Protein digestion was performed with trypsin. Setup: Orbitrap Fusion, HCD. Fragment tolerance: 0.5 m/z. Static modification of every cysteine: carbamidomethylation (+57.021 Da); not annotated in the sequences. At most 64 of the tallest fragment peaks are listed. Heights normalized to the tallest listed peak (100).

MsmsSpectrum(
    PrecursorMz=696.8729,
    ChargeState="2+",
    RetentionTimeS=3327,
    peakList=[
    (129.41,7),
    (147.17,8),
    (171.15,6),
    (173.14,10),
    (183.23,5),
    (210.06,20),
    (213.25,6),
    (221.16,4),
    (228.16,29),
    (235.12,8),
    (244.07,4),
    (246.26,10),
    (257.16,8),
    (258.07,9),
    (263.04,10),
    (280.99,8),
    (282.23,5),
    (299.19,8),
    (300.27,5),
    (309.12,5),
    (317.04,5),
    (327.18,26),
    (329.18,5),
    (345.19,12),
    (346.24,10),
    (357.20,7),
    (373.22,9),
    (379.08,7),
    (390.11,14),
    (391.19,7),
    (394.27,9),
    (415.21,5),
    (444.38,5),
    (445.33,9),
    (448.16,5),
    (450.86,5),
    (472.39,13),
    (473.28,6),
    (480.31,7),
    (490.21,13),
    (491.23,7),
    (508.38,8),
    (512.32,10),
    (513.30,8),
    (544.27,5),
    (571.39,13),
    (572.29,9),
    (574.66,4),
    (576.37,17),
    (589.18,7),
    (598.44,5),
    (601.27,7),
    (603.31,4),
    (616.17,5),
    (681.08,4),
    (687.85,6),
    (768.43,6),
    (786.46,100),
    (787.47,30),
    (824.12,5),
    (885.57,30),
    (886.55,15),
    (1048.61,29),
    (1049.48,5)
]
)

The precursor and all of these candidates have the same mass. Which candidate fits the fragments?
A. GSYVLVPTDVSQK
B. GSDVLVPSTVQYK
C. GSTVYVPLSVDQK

C: GSTVYVPLSVDQK. Counting the matched b and y ions gives 2 for A, 3 for B and 10 for C.

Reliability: firm
Fragment matches: 147.17 y1, 228.16 b3-H2O, 246.26 b3, 257.16 y2-H2O, 327.18 b4-H2O, 345.19 b4, 373.22 y3-NH3, 390.11 y3, 480.31 a5, 490.21 b5-H2O, 508.38 b5, 576.37 y5, 768.43 y7-H2O, 786.46 y7, 787.47 y7 13C, 885.57 y8, 1048.61 y9, 1049.48 y9 13C